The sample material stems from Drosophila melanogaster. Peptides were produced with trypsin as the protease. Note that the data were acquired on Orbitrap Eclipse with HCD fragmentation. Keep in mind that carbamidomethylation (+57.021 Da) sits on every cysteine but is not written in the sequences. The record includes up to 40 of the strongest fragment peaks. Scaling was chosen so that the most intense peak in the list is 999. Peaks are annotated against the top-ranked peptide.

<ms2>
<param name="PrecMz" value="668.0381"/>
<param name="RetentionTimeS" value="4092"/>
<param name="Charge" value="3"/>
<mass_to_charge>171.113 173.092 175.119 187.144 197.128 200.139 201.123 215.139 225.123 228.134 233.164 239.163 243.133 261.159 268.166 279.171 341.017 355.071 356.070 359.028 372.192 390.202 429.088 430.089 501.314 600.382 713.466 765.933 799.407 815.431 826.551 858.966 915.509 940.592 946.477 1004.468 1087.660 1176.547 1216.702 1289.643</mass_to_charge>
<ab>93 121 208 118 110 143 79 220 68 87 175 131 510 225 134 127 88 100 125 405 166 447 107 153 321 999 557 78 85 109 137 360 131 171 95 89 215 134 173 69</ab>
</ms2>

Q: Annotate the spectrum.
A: 171.113 int. LG, 173.092 b2, 175.119 y1, 187.144 int. TL-CO, 197.128 int. TL-H2O, 200.139 int. NL-CO, 215.139 int. TL, 228.134 int. NL, 268.166 b3-H2O, 501.314 y4, 600.382 y5, 713.466 y6, 765.933 y13²⁺, 799.407 b15-H2O²⁺, 826.551 y7, 858.966 y15²⁺, 915.509 y16²⁺, 940.592 y8, 1087.660 y9, 1176.547 b11, 1216.702 y10, 1289.643 b12

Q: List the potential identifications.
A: ATLGEADKEFNLIVNLVR
Confidence: firm, 99%